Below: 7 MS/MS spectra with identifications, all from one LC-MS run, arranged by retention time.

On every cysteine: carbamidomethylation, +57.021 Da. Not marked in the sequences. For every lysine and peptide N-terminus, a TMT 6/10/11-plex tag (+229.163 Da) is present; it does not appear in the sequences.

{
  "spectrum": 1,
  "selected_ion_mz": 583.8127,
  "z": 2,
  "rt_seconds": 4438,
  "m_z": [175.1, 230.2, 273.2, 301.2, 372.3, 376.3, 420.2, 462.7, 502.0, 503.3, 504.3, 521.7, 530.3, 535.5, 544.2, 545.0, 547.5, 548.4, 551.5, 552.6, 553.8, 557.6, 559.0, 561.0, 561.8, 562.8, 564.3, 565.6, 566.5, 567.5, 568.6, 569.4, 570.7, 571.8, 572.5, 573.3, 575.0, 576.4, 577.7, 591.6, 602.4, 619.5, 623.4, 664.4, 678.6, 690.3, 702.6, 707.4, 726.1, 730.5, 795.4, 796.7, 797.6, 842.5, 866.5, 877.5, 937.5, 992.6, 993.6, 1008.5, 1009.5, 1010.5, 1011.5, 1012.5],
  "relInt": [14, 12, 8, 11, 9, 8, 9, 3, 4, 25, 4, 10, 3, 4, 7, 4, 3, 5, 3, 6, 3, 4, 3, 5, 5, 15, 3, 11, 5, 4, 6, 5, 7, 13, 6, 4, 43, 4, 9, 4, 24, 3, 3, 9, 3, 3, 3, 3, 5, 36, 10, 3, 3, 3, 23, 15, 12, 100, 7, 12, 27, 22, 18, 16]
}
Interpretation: AAMVQFDR, 0.99
Chemical formula: C48[13C]4H84N13[15N]O14S; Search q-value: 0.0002
Peaks accounted for:
y1	175.1
b1	301.2
b2	372.3
y3-17	420.2
b3	503.3
b3+i	504.3
parent-18(2+)	575.0
b4	602.4
y5	664.4
b5	730.5
y6	795.4
y7	866.5
b6	877.5
b7	992.6
b7+i	993.6

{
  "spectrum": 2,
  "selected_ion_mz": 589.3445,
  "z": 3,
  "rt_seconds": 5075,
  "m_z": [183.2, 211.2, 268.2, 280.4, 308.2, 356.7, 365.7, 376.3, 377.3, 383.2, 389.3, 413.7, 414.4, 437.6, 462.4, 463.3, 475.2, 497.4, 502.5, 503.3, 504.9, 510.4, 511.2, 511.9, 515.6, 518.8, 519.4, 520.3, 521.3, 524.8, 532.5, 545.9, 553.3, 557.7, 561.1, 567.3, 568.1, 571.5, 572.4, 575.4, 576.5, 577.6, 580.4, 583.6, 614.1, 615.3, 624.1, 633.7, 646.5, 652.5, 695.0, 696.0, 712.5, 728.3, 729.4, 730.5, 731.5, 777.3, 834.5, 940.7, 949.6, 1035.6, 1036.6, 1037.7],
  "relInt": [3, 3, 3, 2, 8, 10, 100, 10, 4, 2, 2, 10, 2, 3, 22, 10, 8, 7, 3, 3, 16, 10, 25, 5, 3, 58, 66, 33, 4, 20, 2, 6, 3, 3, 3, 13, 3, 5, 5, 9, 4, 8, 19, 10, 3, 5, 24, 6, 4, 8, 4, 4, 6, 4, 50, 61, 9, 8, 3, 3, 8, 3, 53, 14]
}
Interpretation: QQENPPLPLGSK, 0.99
Chemical formula: C73[13C]8H134N18[15N]2O23; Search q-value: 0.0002
Peaks accounted for:
y5(2+)	365.7
y1	376.3
y1+i	377.3
b6(2+)	462.4
y2	463.3
b7(2+)	518.8
y8(2+)	519.4
y3	520.3
y3+i	521.3
b8(2+)	567.3
parent-18(3+)	583.6
b9(2+)	624.1
b10(2+)	652.5
b4	729.4
y5	730.5
y5+i	731.5
y7	940.7
b7	1036.6

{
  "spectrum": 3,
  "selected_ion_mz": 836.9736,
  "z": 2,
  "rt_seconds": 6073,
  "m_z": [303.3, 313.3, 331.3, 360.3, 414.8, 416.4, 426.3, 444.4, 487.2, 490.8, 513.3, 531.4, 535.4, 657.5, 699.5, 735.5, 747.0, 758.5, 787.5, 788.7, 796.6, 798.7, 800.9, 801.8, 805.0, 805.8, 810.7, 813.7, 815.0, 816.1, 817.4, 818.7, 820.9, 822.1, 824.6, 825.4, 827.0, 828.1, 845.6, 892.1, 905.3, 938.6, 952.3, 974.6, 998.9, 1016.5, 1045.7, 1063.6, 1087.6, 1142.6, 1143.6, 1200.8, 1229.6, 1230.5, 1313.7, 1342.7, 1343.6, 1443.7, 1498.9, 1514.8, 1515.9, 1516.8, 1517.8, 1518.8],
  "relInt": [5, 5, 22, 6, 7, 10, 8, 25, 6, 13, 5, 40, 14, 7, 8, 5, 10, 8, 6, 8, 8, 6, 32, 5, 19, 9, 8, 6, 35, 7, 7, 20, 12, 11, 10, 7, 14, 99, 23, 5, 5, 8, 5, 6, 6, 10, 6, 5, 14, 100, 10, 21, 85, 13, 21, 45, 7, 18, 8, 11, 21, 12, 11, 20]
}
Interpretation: TISPAESTALLQGR, 0.99
Chemical formula: C69[13C]4H126N19[15N]O24; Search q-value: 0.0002
Peaks accounted for:
a1	303.3
b1	331.3
y3	360.3
a2	416.4
b2-18	426.3
b2	444.4
b3-18	513.3
b3	531.4
y6	657.5
b5	699.5
y7	758.5
parent-18(2+)	828.1
y8	845.6
y9	974.6
b8	1016.5
b9	1087.6
y11	1142.6
y11+i	1143.6
b10	1200.8
y12	1229.6
y12+i	1230.5
b11	1313.7
y13	1342.7
y13+i	1343.6
b13	1498.9

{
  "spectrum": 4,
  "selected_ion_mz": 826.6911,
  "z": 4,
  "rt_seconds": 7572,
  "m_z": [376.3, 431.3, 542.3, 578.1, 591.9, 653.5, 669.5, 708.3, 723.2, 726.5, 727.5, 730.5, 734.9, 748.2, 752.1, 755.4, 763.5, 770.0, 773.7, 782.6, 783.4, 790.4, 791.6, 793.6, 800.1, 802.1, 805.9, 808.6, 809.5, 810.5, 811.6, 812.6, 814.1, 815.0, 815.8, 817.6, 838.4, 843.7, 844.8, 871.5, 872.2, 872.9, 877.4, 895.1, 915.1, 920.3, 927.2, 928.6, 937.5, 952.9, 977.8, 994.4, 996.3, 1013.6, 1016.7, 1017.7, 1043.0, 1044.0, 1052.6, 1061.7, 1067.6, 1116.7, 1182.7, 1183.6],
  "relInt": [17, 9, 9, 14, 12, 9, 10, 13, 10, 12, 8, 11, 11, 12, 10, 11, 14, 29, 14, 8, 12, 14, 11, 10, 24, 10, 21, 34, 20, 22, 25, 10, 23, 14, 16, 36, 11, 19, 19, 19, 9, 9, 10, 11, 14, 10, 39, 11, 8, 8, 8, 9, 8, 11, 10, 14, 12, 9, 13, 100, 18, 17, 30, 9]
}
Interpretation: VQPVM[+15.9949]APDVPATPVAPTESQTVLDALQQR, 0.90
Chemical formula: C141[13C]4H240N37[15N]O47S; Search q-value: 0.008
Peaks accounted for:
y3	431.3
b4	653.5
y6	730.5
b5-18	782.6
b5-17	783.4
y14(2+)	793.6
b6	871.5
y17(2+)	927.2
y18(2+)	977.8
y20(2+)	1061.7
b9	1182.7
b9+i	1183.6

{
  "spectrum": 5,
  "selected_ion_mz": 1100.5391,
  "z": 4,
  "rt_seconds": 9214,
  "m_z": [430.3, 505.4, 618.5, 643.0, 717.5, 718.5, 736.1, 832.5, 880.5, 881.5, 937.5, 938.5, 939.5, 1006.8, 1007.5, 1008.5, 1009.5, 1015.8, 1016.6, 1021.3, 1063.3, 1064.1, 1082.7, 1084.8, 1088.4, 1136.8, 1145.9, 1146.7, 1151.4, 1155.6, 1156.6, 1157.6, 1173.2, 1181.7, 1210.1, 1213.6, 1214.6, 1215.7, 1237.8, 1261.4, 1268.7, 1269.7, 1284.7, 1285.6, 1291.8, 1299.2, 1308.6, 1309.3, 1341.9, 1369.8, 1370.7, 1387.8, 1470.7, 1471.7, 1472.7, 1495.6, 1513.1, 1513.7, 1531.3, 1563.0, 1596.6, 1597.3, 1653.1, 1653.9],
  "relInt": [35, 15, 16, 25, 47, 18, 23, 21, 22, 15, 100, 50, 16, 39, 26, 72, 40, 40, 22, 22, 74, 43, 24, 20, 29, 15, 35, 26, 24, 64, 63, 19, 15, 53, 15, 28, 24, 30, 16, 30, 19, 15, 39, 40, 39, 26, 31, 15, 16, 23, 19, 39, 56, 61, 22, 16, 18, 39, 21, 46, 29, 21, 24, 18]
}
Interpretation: AMSTLVPQGGPVLCRDEMEEWSASEAMLFEEALEK, 0.90
Chemical formula: C185[13C]8H306N44[15N]2O62S4; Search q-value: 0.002
Peaks accounted for:
y2	505.4
y3	618.5
b6	832.5
b17(2+)	1021.3
b19(2+)	1151.4
b20(2+)	1215.7
b11	1268.7
b11+i	1269.7
b21(2+)	1308.6
b23(2+)	1387.8
b25(2+)	1495.6
b26(2+)	1531.3
b27(2+)	1596.6
b28(2+)	1653.1

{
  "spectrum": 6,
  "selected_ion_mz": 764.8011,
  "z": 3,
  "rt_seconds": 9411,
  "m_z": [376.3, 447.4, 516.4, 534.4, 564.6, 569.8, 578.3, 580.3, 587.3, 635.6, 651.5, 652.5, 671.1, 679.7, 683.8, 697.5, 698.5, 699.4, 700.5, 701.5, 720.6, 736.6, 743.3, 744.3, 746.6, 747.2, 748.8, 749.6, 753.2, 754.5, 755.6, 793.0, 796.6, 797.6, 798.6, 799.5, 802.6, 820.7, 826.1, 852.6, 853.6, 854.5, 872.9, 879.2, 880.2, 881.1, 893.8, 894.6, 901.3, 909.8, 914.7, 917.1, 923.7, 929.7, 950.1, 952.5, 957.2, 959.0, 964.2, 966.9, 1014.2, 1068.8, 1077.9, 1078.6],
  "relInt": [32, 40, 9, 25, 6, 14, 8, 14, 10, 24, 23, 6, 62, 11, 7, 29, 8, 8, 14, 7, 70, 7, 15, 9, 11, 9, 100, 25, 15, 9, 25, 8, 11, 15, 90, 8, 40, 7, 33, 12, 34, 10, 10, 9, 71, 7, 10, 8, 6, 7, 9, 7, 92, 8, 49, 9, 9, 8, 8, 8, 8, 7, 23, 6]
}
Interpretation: VTATVAGLTLLAVGVYSAK, 0.90
Chemical formula: C100[13C]8H184N22[15N]2O29; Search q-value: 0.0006
Peaks accounted for:
y1	376.3
y2	447.4
y3-18	516.4
y3	534.4
b11(2+)	635.6
b12(2+)	671.1
y4	697.5
y4+i	698.5
b5	701.5
b13(2+)	720.6
b14(2+)	748.8
b6-18	754.5
y5 or y14(2+)	796.6
b15(2+)	798.6
y6	853.6
y6+i	854.5
b16(2+)	880.2
a8 or b17-18(2+)	914.7
b17(2+)	923.7
b18-18(2+)	950.1
b18(2+)	959.0

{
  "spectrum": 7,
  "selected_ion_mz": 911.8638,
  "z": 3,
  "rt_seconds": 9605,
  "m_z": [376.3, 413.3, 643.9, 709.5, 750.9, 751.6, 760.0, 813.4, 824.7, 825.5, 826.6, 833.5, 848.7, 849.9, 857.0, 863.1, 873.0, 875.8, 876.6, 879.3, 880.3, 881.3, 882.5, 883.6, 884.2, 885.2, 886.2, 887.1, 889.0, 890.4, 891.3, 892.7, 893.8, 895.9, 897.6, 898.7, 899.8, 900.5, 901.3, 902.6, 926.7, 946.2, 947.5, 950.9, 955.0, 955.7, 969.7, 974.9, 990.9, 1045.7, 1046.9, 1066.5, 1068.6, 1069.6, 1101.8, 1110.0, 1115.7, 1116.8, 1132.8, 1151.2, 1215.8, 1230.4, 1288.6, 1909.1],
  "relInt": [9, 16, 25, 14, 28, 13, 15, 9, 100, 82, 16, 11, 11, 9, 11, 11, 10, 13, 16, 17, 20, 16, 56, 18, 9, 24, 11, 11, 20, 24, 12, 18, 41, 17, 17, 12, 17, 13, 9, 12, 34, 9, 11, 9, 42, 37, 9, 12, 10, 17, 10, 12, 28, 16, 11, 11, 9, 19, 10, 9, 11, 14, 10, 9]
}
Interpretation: AGASLVQLYTALTFWGPPVVGK, 0.90
Chemical formula: C125[13C]8H207N27[15N]2O32; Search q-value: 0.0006
Peaks accounted for:
y1	376.3
y6(2+)	413.3
b11-18(2+)	643.9
b12(2+)	709.5
y12(2+) or b13-18(2+)	750.9
b13(2+)	760.0
b14-18(2+)	824.7
b14(2+)	833.5
y7	882.5
y7+i	883.6
b15(2+)	926.7
b16-18(2+)	946.2
b16(2+)	955.0
b8	969.7
y8	1068.6
y8+i	1069.6
b19(2+)	1101.8
y18(2+)	1110.0
b9	1132.8
b20(2+)	1151.2
y9	1215.8
b16	1909.1

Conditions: The sample was obtained from Homo sapiens. The sample was digested using trypsin. The peptide ions were fragmented by CID; the mass spectrometer was Orbitrap Fusion Lumos. Fragments were measured at unit resolution, so match them within 0.5 m/z.